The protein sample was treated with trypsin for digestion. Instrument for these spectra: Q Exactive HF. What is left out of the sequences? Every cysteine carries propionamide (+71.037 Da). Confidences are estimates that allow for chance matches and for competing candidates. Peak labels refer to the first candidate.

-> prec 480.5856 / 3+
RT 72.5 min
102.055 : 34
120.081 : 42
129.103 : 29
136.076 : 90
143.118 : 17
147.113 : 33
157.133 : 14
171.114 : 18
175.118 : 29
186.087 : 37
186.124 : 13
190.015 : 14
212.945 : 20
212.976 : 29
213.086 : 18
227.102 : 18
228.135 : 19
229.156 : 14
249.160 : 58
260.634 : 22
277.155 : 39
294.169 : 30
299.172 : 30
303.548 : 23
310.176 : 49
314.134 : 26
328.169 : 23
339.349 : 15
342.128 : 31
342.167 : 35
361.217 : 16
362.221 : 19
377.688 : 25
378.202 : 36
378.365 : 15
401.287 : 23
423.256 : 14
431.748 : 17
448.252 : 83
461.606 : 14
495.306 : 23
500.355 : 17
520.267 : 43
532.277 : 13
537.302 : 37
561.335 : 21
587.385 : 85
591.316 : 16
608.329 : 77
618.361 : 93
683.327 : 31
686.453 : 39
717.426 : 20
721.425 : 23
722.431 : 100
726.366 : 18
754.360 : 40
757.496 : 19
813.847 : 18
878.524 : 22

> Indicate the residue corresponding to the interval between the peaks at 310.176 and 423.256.
The step is 113.080; leucine or isoleucine (L/I) has residue mass 113.084 and matches it.

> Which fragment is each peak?
102.055 imm. E
129.103 y1-18
136.076 imm. Y
147.113 y1
249.160 a2
277.155 b2
299.172 internal LAN
310.176 y2
314.134 internal TPD
342.128 internal PDE
361.217 y6^2+
378.202 b3
423.256 y3
537.302 y4
591.316 y5-17
721.425 y6

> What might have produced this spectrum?
YITPDELANLYK
Chance of being right: 99%
Not ruled out: none
Probable co-eluting peptide: RHPEYAVSVLLR [z=3] - y1 175.118, b2 294.169, y3 401.287, y4 500.355, y5 587.385, b5 683.327, y6 686.453, b6 754.360, y7 757.496